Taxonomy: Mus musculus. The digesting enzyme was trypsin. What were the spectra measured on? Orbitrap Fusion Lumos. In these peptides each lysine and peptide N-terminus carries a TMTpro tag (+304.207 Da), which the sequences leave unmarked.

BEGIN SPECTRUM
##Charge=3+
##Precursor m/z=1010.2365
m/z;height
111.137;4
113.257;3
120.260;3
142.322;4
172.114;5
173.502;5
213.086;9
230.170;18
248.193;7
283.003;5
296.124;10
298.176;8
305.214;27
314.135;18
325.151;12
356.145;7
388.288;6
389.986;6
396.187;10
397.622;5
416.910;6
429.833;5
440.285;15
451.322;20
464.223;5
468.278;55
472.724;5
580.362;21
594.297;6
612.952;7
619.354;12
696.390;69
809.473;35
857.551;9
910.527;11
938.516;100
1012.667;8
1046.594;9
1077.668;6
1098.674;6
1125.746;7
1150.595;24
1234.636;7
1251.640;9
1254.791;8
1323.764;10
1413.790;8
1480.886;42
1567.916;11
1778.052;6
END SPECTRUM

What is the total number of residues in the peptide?
It has 18 residues.

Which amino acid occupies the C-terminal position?
The residue is lysine (K).

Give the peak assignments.
451.322 y1, 580.362 y2, 1012.667 y3, 1125.746 y4, 1254.791 y5, 1480.886 y7, 1567.916 y8, 1778.052 y10, 468.278 b1, 696.390 b3, 809.473 b4, 938.516 b5, 1150.595 b7, 1251.640 b8, 440.285 a1, 910.527 a5, 213.086 internal-PD, 296.124 internal-PDT-18, 298.176 internal-PLS, 314.135 internal-PDT, 356.145 internal-PEE, 305.214 intact tag

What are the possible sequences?
YIDLEPDTPLSPEELKEK
Estimated probability: 99%

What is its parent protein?
Pleckstrin homology domain-containing family A member 6 (Plekha6, Q7TQG1), residues 1055 to 1072.

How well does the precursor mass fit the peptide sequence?
The calculated m/z comes out at 1010.2352, for an error of +1.3 ppm.